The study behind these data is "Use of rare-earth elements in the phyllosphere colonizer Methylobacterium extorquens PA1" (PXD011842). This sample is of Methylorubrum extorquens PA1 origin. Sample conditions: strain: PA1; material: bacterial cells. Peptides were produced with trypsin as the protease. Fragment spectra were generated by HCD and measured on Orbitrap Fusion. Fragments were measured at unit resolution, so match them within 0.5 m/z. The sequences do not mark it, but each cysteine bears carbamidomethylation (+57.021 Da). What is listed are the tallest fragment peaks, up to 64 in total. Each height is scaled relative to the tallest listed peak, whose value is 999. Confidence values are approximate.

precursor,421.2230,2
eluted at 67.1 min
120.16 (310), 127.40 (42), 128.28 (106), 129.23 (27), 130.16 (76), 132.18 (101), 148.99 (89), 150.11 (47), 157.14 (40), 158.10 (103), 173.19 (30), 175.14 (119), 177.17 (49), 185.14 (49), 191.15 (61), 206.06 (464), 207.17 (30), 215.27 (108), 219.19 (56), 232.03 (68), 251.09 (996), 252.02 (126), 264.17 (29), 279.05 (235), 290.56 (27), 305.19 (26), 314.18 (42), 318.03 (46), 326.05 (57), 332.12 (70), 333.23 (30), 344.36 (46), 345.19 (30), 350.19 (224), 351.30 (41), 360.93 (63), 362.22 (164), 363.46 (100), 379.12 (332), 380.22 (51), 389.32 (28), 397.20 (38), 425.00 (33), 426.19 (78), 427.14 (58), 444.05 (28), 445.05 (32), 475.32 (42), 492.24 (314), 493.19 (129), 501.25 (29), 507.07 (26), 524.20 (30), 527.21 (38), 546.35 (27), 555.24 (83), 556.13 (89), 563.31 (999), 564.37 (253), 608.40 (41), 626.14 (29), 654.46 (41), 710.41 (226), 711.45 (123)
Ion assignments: 563.31 = y5 | 251.09 = a2 | 379.12 = y3 | 492.24 = y4 | 120.16 = F immonium | 564.37 = y5 M+1 | 279.05 = b2 | 710.41 = y6 | 350.19 = b3 | 362.22 = y3-NH3 | 493.19 = y4 M+1 | 711.45 = y6 M+1 | 175.14 = y1 | 158.10 = y1-NH3 | 332.12 = b3-H2O | 232.03 = y2 | 380.22 = y3 M+1 | 351.30 = b3 M+1 | 157.14 = y1-H2O
Best candidate: MFAIFGR, probability 0.99
Modifications: none
Elemental formula: C40H60N10O8S
Matched intensity: 64%
Neutral mass: 840.431 Da